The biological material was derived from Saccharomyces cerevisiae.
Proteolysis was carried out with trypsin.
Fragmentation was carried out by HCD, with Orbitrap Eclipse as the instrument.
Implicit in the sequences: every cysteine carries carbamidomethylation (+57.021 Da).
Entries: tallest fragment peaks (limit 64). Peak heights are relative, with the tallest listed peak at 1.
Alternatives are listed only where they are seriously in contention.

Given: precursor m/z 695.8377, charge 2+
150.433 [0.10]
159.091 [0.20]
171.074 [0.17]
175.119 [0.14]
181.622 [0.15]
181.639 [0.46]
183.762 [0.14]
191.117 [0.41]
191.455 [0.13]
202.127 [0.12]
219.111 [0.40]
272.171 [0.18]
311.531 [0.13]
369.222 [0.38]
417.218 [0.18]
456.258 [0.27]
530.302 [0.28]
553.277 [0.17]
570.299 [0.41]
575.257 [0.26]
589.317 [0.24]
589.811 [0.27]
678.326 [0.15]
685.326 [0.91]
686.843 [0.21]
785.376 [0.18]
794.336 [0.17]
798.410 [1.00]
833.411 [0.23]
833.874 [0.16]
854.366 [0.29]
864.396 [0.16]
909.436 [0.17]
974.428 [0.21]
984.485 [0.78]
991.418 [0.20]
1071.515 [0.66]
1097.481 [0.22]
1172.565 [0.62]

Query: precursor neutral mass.
1389.661 Da, obtained as 2 × (m/z − 1.00728).

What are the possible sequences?
1) FATSWLDNSPPR 99%

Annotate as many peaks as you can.
159.091 = W immonium, 175.119 = y1, 191.117 = a2, 219.111 = b2, 272.171 = y2, 369.222 = y3, 456.258 = y4, 553.277 = y5-NH3, 570.299 = y5, 575.257 = b5-H2O, 685.326 = y6, 686.843 = precursor-H2O++, 798.410 = y7, 984.485 = y8, 1071.515 = y9, 1172.565 = y10

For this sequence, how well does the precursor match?
Error -4.9 ppm vs. calculated m/z 695.8411.

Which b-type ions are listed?
b2.

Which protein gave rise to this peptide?
Uncharacterized oxidoreductase YNL181W (PBR1, P53878), residues 124 to 135.

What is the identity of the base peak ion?
That peak, m/z 798.410, is y7: the last 7 residues (LDNSPPR), charge 1+.